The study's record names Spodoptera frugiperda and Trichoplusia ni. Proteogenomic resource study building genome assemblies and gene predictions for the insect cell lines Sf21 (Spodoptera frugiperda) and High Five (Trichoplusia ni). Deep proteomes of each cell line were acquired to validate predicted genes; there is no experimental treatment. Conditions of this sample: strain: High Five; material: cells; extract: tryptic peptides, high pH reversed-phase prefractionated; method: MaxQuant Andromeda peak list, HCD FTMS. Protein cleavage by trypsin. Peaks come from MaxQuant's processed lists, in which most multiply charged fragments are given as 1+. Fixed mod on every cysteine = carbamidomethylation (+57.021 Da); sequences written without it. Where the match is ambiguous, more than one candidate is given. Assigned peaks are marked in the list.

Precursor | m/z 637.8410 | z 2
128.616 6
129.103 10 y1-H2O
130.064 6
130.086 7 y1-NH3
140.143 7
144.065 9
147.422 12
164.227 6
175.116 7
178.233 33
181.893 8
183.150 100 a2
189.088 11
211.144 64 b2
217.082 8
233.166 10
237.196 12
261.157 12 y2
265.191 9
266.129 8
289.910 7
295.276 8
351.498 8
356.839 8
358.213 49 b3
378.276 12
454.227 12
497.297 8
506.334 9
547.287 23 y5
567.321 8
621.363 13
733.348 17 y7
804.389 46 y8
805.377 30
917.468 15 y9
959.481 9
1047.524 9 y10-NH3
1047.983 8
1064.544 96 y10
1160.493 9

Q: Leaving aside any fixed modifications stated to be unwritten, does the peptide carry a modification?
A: None.

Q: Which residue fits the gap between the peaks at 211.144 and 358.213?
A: They sit 147.069 apart, and that matches phenylalanine (F) (residue mass 147.068).

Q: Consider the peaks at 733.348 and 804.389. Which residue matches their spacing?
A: Measured gap 71.041 versus residue mass 71.037: a match to alanine (A).

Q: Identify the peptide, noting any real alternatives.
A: PIFLAADANTNK (high, 99%)

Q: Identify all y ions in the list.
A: y2, y5, y7, y8, y9 and y10.